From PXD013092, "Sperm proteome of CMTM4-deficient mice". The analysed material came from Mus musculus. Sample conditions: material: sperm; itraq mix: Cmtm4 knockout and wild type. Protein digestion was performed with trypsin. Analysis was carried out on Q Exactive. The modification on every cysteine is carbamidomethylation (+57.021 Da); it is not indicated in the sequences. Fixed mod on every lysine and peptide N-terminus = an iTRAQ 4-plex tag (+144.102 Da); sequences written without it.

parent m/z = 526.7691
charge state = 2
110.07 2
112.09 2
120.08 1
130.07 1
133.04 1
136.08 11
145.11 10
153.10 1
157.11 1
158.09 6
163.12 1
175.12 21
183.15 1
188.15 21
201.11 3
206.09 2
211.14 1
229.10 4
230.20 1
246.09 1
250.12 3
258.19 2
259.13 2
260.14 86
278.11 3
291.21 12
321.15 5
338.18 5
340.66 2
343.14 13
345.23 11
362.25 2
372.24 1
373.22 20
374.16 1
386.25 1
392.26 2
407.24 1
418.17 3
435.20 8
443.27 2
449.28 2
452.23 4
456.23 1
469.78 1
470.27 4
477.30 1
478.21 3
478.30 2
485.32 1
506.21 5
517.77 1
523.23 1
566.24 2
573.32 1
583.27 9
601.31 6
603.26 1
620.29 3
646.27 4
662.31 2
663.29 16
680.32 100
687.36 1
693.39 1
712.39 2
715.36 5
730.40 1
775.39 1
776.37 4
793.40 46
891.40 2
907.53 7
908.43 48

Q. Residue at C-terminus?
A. Residue: arginine (R).

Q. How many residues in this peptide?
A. 7 residues.

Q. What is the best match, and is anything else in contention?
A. DIPMNYR [firm, 99%]

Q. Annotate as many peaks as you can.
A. [(175.12, "y1"), (338.18, "y2"), (452.23, "y3"), (583.27, "y4"), (680.32, "y5"), (340.66, "y5^2"), (793.40, "y6"), (260.14, "b1"), (373.22, "b2"), (470.27, "b3"), (601.31, "b4"), (715.36, "b5"), (157.11, "y1-H2O"), (158.09, "y1-NH3"), (321.15, "y2-NH3"), (435.20, "y3-NH3"), (566.24, "y4-NH3"), (663.29, "y5-NH3"), (776.37, "y6-NH3"), (345.23, "a2"), (573.32, "a4"), (687.36, "a5"), (517.77, "parent-H2O^2"), (183.15, "int. IP-CO"), (201.11, "int. PM-CO"), (211.14, "int. IP"), (229.10, "int. PM"), (246.09, "int. MN"), (250.12, "int. NY-CO"), (278.11, "int. NY"), (343.14, "int. PMN"), (456.23, "int. IPMN"), (506.21, "int. PMNY"), (112.09, "immonium R-NH3"), (136.08, "immonium Y"), (145.11, "whole tag")]

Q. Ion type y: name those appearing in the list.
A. y1, y2, y3, y4, y5 and y6.

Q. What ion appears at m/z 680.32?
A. Peak m/z 680.32 -> y5: the last 5 residues (PMNYR), charge 1+.